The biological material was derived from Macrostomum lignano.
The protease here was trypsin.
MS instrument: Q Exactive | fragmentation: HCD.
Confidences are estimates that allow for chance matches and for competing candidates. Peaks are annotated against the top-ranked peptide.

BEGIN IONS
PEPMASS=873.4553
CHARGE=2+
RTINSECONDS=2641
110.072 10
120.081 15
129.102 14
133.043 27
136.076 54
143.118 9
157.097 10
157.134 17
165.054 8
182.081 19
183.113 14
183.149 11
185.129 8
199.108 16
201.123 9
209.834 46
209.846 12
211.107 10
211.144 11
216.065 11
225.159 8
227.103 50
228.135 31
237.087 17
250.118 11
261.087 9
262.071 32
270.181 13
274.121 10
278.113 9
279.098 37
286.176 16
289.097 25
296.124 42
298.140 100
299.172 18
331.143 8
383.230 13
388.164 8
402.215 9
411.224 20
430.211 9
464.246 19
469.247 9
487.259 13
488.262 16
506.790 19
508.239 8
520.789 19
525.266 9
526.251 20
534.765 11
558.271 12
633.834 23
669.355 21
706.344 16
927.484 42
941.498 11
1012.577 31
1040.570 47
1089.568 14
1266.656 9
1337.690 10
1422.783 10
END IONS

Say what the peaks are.
- y1, 182.081
- y2, 296.124
- y6, 706.344
- y8^2+, 488.262
- y9, 1089.568
- b2, 157.097
- b3, 270.181
- b4, 430.211
- b5, 558.271
- b8, 927.484
- b8^2+, 464.246
- b9, 1040.570
- b9^2+, 520.789
- b11, 1266.656
- b11^2+, 633.834
- b12, 1337.690
- b12^2+, 669.355
- y2-H2O, 278.113
- y2-NH3, 279.098
- a2, 129.102
- a4, 402.215
- a9, 1012.577
- PEA internal, 298.140
- ALN internal, 299.172
- GLC(cam) internal, 331.143
- C(cam)QV internal, 388.164
- LPEA internal, 411.224
- PEALN internal, 525.266
- imm C(cam), 133.043
- imm Y, 136.076

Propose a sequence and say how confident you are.
- VGLC(cam)QVNRLPEALNY	confident, 99%

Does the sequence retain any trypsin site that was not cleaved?
The chain stayed uncut after R8, which makes 1.

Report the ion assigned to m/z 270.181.
Ion b3 is the peak at m/z 270.181: the first 3 residues (VGL), charge 1+.

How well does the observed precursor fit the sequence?
The deviation from the calculated m/z of 873.4538 is +1.7 ppm.

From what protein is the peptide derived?
VWFD domain-containing protein (A0A1I8H5S9), residues 2375 to 2389 (shared; other genes: 3).